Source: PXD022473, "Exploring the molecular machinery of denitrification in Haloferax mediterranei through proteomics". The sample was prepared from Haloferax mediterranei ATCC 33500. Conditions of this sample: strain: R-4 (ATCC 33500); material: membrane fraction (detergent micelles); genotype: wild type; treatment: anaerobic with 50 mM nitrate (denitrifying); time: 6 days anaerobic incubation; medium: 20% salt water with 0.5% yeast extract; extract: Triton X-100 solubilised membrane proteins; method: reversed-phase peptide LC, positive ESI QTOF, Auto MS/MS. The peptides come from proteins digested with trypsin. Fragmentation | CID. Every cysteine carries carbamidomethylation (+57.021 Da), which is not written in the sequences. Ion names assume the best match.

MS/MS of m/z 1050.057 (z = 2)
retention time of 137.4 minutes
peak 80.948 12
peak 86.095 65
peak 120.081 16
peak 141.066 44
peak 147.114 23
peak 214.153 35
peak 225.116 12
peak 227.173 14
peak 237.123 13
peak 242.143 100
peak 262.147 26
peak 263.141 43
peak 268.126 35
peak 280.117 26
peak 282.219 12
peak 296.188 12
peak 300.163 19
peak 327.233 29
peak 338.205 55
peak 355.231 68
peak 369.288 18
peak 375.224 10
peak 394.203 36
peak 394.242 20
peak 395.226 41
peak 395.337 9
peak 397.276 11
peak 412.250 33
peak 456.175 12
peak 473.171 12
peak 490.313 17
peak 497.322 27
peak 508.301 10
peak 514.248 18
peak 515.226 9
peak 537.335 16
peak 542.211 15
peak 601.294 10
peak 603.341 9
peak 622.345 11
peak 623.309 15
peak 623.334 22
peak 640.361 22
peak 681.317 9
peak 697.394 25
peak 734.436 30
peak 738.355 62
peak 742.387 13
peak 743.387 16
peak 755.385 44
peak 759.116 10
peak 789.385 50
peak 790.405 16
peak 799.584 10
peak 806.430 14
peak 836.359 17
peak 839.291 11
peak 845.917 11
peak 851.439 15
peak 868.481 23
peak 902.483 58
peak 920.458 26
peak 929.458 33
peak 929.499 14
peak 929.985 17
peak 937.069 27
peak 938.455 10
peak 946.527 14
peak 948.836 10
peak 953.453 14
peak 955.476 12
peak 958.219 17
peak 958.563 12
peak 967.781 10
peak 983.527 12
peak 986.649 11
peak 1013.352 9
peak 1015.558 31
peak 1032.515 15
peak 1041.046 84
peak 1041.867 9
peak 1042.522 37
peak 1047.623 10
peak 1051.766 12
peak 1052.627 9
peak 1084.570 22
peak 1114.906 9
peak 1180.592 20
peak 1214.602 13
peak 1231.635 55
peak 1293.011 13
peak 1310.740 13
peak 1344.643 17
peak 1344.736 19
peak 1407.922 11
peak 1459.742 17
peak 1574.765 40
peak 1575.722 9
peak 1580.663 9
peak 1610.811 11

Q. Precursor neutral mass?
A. 2098.099 Da, which is the difference m/z − 1.00728 multiplied by 2.

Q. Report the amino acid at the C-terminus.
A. Lysine, symbol K.

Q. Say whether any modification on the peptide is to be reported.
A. None.

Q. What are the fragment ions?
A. 147.114 y1; 375.224 y3; 603.341 y5; 789.385 y7; 902.483 y8; 1015.558 y9; 1231.635 y11; 1344.736 y12; 1459.742 y13; 1574.765 y14; 929.499 y17 2+; 355.231 b3; 412.250 b4; 640.361 b6; 755.385 b7; 868.481 b8; 1084.570 b10; 1310.740 b12; 1214.602 y11-NH3; 338.205 b3-NH3; 394.242 b4-H2O; 395.226 b4-NH3; 622.345 b6-H2O; 623.334 b6-NH3; 738.355 b7-NH3; 851.439 b8-NH3; 1180.592 b11-NH3; 214.153 a2; 327.233 a3; 1041.046 precursor-H2O 2+; 227.173 int LL; 86.095 imm L/I

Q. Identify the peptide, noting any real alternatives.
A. QLLGLDDISEILGELDLDK (confidence 0.99)

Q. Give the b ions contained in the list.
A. b3, b4, b6, b7, b8, b10 and b12.